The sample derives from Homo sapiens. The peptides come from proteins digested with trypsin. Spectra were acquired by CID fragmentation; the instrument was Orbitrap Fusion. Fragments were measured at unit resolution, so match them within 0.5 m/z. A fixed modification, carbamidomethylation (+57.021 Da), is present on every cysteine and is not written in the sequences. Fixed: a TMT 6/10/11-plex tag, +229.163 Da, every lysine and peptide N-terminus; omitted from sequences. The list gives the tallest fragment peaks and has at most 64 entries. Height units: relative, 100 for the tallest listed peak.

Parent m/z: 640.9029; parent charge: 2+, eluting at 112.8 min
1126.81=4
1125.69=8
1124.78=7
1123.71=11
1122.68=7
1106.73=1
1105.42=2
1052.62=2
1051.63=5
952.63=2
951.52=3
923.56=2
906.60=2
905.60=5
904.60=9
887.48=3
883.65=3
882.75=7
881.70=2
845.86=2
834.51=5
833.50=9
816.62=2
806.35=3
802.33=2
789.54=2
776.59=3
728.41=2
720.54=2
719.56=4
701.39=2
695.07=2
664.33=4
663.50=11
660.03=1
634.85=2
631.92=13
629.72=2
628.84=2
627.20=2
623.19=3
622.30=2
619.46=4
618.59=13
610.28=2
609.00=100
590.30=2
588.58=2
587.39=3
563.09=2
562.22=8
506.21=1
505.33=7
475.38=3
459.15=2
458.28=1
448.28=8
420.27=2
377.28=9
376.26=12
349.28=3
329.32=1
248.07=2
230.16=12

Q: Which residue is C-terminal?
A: Lysine, symbol K.

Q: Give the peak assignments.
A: y(1)+ 376.26, y(2)+ 475.38, y(3)+ 562.22, y(4)+ 663.50, y(5)+ 776.59, y(6)+ 833.50, y(7)+ 904.60, b(1)+ 377.28, b(2)+ 448.28, b(3)+ 505.33, b(4)+ 618.59, b(5)+ 719.56, b(6)+ 806.35, b(7)+ 905.60, b(5)-H2O+ 701.39, a(1)+ 349.28, precursor-H2O++ 631.92, b(3)+ isotope 506.21, y(3)+ isotope 563.09, b(4)+ isotope 619.46, y(4)+ isotope 664.33, y(6)+ isotope 834.51, b(7)+ isotope 906.60

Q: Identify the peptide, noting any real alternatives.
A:
1. FAGLTSVK [very strong, 99%]

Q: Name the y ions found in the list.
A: y1, y2, y3, y4, y5, y6 and y7.

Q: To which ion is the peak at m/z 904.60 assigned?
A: m/z: 904.60 | Ion: y(7)+ | Description: the last 7 residues (AGLTSVK), charge 1+